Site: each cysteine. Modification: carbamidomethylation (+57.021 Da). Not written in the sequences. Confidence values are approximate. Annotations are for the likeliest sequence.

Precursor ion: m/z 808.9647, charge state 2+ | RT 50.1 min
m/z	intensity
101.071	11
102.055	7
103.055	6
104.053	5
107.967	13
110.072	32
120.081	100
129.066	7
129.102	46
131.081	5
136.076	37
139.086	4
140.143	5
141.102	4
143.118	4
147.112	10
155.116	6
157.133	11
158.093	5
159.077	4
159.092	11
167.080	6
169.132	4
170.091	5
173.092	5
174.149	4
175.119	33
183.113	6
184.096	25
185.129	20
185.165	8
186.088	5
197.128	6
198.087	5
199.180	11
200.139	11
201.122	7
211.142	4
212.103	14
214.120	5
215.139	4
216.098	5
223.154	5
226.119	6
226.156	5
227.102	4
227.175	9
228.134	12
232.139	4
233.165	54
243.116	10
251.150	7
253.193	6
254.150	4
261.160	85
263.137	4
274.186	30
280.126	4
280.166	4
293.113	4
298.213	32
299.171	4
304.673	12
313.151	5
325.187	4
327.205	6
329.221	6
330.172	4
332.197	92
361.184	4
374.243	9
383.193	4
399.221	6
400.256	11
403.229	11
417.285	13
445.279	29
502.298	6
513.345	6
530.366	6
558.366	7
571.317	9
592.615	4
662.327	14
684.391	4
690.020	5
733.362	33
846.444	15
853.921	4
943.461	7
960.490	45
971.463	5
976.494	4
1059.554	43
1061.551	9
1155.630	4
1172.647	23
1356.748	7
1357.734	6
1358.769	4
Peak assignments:
* 175.119 = y1 +R
* 274.186 = y2 +V
* 403.229 = y3 +E
* 502.298 = y4 +V
* 662.327 = y5 +C
* 733.362 = y6 +A
* 846.444 = y7 +L
* 960.490 = y8 +N
* 1059.554 = y9 +V
* 1172.647 = y10 +L
* 1356.748 = y12 +AL
* 261.160 = b2 +FL
* 332.197 = b3 +A
* 445.279 = b4 +L
* 558.366 = b5 +L
* 158.093 = y1-NH3
* 943.461 = y8-NH3
* 1155.630 = y10-NH3
* 233.165 = a2
* 417.285 = a4
* 530.366 = a5
* 157.133 = int LA-CO
* 185.129 = int LA
* 199.180 = int LL-CO
* 200.139 = int NL-CO
* 214.120 = int VN
* 227.175 = int LL
* 228.134 = int NL
* 298.213 = int LAL
* 299.171 = int NLA
* 102.055 = imm E
* 120.081 = imm F
Match: FLALLVNLACVEVR
P(correct): 99%
PTMs: only the fixed ones
Molecular formula: C74H125N19O19S
Monoisotopic mass: 1615.9120 Da
Intensity explained: 60%
Protein match: Neurochondrin (Ncdn, Q9Z0E0)
Position in protein: 306-319
Measured neutral mass: 1615.915 Da
Residues the ladder does not order: F1-L2

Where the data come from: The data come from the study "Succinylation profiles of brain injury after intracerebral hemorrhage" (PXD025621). The sample analysed here came from Mus musculus. The study asks how lysine succinylation of brain proteins changes after intracerebral hemorrhage in mice. Hemorrhage was induced by collagenase injection into the left striatum, with saline-injected sham controls. Brain tissue was taken 3 days later for label-free quantitative succinylproteomics, with three biological replicates per group. Conditions of this sample: strain: C57BL/6; material: brain tissue; treatment: sham (saline injection); time: 3 days after surgery; extract: succinyllysine-enriched peptides. The enzyme used for digestion was trypsin. Which instrument and fragmentation? Q Exactive HF and HCD.